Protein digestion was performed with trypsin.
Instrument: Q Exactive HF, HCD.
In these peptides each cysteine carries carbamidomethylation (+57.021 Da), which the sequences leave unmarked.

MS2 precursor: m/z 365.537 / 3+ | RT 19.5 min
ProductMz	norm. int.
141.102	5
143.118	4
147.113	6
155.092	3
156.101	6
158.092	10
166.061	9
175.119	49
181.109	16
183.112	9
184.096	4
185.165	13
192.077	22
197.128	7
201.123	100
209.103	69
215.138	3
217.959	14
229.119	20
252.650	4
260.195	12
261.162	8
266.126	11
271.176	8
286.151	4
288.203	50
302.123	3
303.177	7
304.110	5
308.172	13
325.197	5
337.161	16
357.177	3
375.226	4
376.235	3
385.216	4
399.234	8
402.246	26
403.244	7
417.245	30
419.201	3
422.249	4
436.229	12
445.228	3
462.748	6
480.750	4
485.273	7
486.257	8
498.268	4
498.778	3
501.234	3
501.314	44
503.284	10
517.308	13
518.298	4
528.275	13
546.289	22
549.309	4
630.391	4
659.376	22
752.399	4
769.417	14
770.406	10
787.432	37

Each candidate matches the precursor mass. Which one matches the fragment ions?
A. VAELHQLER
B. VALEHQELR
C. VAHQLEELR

Option C, VAHQLEELR.

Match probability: 99%
Matched peaks: y1 at 175.119; y2 at 288.203; y3 at 417.245; y4 at 546.289; y5 at 659.376; y6 at 787.432; y7++ at 462.748; y8++ at 498.268; b3 at 308.172; b4 at 436.229; b5 at 549.309; y1-NH3 at 158.092; y2-NH3 at 271.176; y3-H2O at 399.234; y4-H2O at 528.275; y6-H2O at 769.417; y6-NH3 at 770.406; y6-H2O++ at 385.216; b4-NH3 at 419.201; a2 at 143.118; internal-AHQ at 337.161